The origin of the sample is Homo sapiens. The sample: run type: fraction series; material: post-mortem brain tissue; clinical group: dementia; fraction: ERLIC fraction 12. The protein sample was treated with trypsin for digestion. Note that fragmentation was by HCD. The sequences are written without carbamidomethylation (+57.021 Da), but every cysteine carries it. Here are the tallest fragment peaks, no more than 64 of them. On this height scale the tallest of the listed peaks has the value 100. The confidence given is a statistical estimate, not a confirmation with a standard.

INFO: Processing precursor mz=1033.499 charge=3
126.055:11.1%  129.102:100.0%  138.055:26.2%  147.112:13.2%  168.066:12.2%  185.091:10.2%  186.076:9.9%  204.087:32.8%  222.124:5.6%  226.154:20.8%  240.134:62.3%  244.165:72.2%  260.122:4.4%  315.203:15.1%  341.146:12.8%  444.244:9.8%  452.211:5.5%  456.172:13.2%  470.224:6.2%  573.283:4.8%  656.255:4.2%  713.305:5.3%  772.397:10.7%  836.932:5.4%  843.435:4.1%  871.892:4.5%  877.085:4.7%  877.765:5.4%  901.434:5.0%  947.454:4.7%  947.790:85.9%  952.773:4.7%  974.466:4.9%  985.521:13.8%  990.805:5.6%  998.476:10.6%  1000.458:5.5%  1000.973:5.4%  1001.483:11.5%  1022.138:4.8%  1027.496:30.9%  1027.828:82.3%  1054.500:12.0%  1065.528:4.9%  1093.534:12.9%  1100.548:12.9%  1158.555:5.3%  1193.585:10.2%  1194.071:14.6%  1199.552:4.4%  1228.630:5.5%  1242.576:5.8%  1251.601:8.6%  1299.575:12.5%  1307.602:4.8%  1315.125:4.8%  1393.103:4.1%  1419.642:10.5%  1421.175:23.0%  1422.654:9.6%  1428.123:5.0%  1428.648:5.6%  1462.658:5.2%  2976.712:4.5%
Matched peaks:
* 147.11 = y1
* 244.17 = y2
* 315.20 = y3
* 444.24 = y4
* 573.28 = y5
* 985.52 = y10
* 1100.55 = y11
* 1228.63 = y12
* 772.40 = y15++
* 1000.97 = y19++
* 1093.53 = y21++
* 1193.59 = y23++
* 1315.13 = y25++
* 1421.18 = y27++
* 470.22 = b4
* 713.31 = b6
* 1199.55 = b23++
* 129.10 = y1-H2O
* 226.15 = y2-H2O
* 1242.58 = y24-NH3++
* 240.13 = b2-H2O
* 452.21 = b4-H2O
* 1419.64 = b27-NH3++
* 1027.50 = precursor-H2O+++
* 1027.83 = precursor-NH3+++
* 341.15 = int PDQ
* 456.17 = int PDQD
* 1001.48 = y19++ iso1
Assignment: EKPDQDAEGKAEEKEGEKDAAAAKEEAPK (very high)
Modifications: none
Chemical formula: C128H208N36O53
Monoisotopic mass: 3097.4687 Da
Share of listed intensity explained: 61%
Bonds covered: 15 of 28
Protein match: Brain acid soluble protein 1 (BASP1, P80723)
Location: 56-84
Taxon: Homo sapiens